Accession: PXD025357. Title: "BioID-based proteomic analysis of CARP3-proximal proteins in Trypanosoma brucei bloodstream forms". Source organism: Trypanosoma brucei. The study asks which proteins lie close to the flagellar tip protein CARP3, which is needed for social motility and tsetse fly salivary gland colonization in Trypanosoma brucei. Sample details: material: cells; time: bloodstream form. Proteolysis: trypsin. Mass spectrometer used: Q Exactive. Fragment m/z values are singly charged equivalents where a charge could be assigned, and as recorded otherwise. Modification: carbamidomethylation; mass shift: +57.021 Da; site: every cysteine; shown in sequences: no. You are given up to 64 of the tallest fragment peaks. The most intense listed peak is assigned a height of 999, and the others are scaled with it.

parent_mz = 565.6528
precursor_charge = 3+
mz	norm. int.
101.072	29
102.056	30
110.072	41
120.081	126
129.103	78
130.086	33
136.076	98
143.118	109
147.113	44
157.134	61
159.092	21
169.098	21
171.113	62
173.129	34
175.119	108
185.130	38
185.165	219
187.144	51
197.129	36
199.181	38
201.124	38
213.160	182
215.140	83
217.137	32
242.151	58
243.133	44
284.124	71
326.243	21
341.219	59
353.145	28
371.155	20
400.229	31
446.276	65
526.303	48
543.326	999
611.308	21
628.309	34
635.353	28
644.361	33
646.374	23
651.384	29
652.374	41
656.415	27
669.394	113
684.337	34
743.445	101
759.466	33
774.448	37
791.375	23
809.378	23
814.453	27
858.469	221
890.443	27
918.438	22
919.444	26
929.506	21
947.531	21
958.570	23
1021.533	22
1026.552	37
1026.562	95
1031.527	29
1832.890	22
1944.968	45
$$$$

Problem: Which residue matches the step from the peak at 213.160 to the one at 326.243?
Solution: Observed 113.083, residue mass 113.084, matched to leucine or isoleucine (L/I).

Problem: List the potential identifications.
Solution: VLLGATNPADSLPGTIR - firm

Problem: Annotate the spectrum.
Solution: 543.326 -> y5, 858.469 -> y8, 185.165 -> a2, 213.160 -> b2, 669.394 -> b7, 143.118 -> internal LG-CO, 175.119 -> y1, 743.445 -> y7, 1026.562 -> y10, 215.140 -> internal TI, 284.124 -> internal PAD, 446.276 -> y4, 171.113 -> internal LG, 242.151 -> internal LGA, 187.144 -> internal TI-CO, 526.303 -> y5-NH3, 652.374 -> b7-NH3, 201.124 -> internal SL, 197.129 -> internal TI-H2O, 173.129 -> internal SL-CO, 651.384 -> b7-H2O, 656.415 -> y6, 1021.533 -> b11-H2O, 326.243 -> b3, 169.098 -> internal PA, 929.506 -> y9, 371.155 -> internal PADS